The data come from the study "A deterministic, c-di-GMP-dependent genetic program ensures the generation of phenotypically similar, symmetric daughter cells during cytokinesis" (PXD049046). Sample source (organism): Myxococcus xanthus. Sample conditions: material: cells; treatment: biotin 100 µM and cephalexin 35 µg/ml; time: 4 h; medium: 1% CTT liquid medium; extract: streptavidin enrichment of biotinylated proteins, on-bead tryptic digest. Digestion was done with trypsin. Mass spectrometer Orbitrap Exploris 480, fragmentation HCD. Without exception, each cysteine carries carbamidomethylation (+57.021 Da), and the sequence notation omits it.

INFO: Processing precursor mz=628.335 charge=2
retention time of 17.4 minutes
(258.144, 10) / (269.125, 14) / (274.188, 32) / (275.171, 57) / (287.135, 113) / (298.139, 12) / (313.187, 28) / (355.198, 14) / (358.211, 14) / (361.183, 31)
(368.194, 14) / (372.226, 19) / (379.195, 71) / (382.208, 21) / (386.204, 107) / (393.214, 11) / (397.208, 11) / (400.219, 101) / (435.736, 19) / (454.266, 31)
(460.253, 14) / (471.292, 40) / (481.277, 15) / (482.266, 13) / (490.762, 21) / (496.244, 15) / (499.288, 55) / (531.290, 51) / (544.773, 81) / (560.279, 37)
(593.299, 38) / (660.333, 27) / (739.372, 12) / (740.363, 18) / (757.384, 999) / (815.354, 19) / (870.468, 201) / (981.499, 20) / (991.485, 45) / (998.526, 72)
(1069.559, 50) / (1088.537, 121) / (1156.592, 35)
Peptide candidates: {"VSAQLPEAVADR": "99%"}
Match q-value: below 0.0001 | Source protein: NADH-quinone oxidoreductase subunit C (nuoC, A0A4Y6CT84) | Taxon: Myxococcus xanthus | Observed mass: 1254.655 Da
Peak annotations:
361.183 → y3+
460.253 → y4+
531.290 → y5+
660.333 → y6+
757.384 → y7+
379.195 → y7++
870.468 → y8+
435.736 → y8++
998.526 → y9+
1069.559 → y10+
1156.592 → y11+
258.144 → b3+
386.204 → b4+
499.288 → b5+
739.372 → y7-H2O+
740.363 → y7-NH3+
981.499 → y9-NH3+
490.762 → y9-H2O++
368.194 → b4-H2O+
481.277 → b5-H2O+
482.266 → b5-NH3+
358.211 → a4+
471.292 → a5+
269.125 → internal SAQ-H2O
287.135 → internal SAQ
298.139 → internal PEA
313.187 → internal AQL
397.208 → internal PEAV
400.219 → internal SAQL